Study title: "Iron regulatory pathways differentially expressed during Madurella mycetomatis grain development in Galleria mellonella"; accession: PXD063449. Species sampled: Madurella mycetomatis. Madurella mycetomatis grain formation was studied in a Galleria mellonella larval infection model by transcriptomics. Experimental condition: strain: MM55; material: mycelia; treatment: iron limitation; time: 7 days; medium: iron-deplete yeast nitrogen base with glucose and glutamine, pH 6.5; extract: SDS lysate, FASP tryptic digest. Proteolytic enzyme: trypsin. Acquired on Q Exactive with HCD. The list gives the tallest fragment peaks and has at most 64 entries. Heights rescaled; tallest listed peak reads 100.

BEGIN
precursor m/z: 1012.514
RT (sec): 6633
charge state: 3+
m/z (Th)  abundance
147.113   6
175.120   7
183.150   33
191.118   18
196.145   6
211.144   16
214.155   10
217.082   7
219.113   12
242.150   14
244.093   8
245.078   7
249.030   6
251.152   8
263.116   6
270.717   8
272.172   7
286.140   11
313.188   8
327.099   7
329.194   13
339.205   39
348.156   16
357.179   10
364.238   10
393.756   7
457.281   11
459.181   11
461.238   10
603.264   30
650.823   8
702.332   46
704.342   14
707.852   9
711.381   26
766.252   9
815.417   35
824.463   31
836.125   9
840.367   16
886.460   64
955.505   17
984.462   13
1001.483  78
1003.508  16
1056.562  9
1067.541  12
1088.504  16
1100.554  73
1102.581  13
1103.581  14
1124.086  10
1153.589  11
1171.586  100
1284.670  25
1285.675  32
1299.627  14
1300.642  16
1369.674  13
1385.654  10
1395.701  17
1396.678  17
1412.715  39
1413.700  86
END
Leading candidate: AFEIIHLMTDQNPIQIAVDAIVNC[+57.0215]GPR
Estimated probability: 0.90
PTMs: carbamidomethylation on C24
Formula: C133H215N37O40S2
Share of listed intensity explained: 80%
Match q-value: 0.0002
Peptide ends: one end was not made by the enzyme
Fragment assignments: 175.12 y1 +R, 272.17 y2 +P, 329.19 y3 +G, 603.26 y5 +NC[+57.0215], 702.33 y6 +V, 815.42 y7 +I, 886.46 y8 +A, 1001.48 y9 +D, 1100.55 y10 +V, 1284.67 y12 +IA, 1412.72 y13 +Q, 219.11 b2 +AF, 348.16 b3 +E, 461.24 b4 +I, 711.38 b6 +IH, 824.46 b7 +L, 955.51 b8 +M, 1056.56 b9 +T, 1171.59 b10 +D, 1299.63 b11 +Q, 1413.70 b12 +N, 984.46 y9-17, 1395.70 y13-17, 1153.59 b10-18, 1396.68 b12-17, 191.12 a2, 183.15 internal PI-28, 211.14 internal PI, 214.16 internal IQ-28, 217.08 internal TD, 242.15 internal IQ, 244.09 internal DQ, 251.15 internal IH, 286.14 internal AVD, 313.19 internal QIA, 339.21 internal PIQ, 357.18 internal AVDA, 459.18 internal TDQN, 1285.68 y12+i